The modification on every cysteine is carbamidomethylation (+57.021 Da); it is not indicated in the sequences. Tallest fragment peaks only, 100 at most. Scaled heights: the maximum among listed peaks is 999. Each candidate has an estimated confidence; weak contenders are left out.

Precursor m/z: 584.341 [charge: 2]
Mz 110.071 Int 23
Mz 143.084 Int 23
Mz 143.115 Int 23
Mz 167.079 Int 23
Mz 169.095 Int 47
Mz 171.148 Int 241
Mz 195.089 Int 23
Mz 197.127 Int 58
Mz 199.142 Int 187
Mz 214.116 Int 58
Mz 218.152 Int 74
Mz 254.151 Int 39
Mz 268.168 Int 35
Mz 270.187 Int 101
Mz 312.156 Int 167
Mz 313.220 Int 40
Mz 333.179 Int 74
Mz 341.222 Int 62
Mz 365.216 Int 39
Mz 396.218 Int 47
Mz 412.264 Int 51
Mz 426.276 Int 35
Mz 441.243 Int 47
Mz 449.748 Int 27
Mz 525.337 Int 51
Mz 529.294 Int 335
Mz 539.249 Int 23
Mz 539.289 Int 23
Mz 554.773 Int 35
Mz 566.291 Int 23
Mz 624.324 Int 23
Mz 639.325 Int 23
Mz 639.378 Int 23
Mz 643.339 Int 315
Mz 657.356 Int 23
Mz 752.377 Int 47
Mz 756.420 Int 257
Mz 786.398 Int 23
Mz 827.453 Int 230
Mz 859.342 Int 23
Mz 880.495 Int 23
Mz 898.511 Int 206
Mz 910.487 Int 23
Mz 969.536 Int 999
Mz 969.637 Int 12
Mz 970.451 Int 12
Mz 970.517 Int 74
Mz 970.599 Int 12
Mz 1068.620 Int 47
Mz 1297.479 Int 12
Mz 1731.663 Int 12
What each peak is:
218.152: y2 +AK
333.179: y3 +D
529.294: y5 +PV
643.339: y6 +N
756.420: y7 +L
827.453: y8 +A
898.511: y9 +A
449.748: y9^2+
969.536: y10 +A
1068.620: y11 +V
199.142: b2 +VV
270.187: b3 +A
341.222: b4 +A
525.337: b6 +AL
639.378: b7 +N
880.495: y9-18
441.243: y9-17^2+
171.148: a2
313.220: a4
197.127: internal PV
214.116: internal AAA
312.156: internal PVD
Possible sequences:
1. VVAAALNPVDAK: 99%
Chemical formula: C52H90N14O16 | Monoisotopic mass: 1166.6659 Da | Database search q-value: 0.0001 | From protein: NADPH-dependent alkenal/one oxidoreductase, chloroplastic (AOR, Q9ZUC1) | Residues: 112-123 | Measured neutral mass: 1166.667 Da | Order taken from the database: P8-V9, A11-K12

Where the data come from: The material is from Arabidopsis thaliana. The digest was prepared with trypsin. Spectrometer: TripleTOF 5600.